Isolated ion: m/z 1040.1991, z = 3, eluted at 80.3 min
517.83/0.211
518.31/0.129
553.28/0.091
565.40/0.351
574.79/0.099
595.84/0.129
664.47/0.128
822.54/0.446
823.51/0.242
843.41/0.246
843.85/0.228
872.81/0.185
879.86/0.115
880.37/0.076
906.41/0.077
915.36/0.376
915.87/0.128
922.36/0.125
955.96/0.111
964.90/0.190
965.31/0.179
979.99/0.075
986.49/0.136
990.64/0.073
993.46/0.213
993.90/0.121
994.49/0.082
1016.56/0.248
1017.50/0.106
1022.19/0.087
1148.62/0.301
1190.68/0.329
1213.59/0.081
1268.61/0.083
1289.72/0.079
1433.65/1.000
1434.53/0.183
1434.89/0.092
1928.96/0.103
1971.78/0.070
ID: (tmtpro)-TATSDFNGDGYPDLAVGVPDGTVGGK(tmtpro) - very likely
Monoisotopic mass: 3117.5752 Da
Precursor mass error: +0.1 ppm
Bond coverage: 10 of 25
From protein: Putative integrin-like protein (KY5_0175c, A0A291Q101)
Protein's organism: Streptomyces formicae
Measured neutral mass: 3117.575 Da
Residues whose order the peaks leave open: T1-D9, G10-Y11, P12-L14, P19-D20, G21-T22, G24-K26
What each peak is:
* 565.40 = y3
* 664.47 = y4
* 822.54 = y6
* 517.83 = y8²⁺
* 1190.68 = y10
* 595.84 = y10²⁺
* 1289.72 = y11
* 843.41 = y15²⁺
* 1213.59 = b9
* 1433.65 = b11
* 879.86 = b14²⁺
* 915.36 = b15²⁺
* 1928.96 = b16
* 964.90 = b16²⁺
* 993.46 = b17²⁺
* 1148.62 = b20²⁺
* 1016.56 = y8-H2O
* 906.41 = b15-H2O²⁺
* 955.96 = b16-H2O²⁺
* 1268.61 = b23-H2O²⁺
* 1017.50 = y8-H2O iso1
* 1434.53 = b11 iso1

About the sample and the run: Organism of origin: Streptomyces formicae. The sample: material: whole-cell biomass; medium: SFM agar; time: 5 days growth. Peptides were produced with trypsin as the protease. Which instrument and fragmentation? Orbitrap Eclipse and CID. The fragment scans are low resolution (about ±0.5 m/z).